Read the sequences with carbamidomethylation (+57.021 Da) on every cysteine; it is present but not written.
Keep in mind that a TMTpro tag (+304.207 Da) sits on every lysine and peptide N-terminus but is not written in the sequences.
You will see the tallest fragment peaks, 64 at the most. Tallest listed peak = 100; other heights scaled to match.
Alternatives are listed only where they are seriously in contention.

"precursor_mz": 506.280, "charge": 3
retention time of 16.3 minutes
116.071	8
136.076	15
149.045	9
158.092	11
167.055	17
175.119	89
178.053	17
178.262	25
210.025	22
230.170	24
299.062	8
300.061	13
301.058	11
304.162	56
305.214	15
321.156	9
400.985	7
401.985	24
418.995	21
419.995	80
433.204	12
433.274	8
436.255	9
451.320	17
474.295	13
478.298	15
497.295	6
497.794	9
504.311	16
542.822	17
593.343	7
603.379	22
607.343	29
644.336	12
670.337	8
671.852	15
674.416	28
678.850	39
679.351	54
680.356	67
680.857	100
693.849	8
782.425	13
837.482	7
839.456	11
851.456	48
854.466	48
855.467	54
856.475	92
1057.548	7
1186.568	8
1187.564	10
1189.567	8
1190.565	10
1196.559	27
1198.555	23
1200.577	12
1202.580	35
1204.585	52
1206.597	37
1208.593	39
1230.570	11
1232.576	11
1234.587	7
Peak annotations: 175.119 -> y1+ | 304.162 -> y2+ | 607.343 -> b5++ | 542.822 -> b4++ | 478.298 -> b3++ | 305.214 -> intact tag | 433.204 -> y3+ | 158.092 -> y1-NH3+ | 436.255 -> b1+
Peptide call: MSKEEER
Est. probability: 0.95
Modified residues: only the fixed ones | Elemental formula: C51[13C]14H111N13[15N]4O21S | Calculated monoisotopic mass: 1515.8212 Da | Bonds covered: 5 of 6 | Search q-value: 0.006 | Order taken from the database: S2-K3

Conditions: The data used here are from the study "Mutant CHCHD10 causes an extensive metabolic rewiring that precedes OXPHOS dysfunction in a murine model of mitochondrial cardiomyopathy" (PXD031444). The analysed material came from Mus musculus. Recorded for this sample: material: heart. Enzyme used for proteolysis: trypsin. The peptide ions were fragmented by HCD; the mass spectrometer was Orbitrap Fusion Lumos.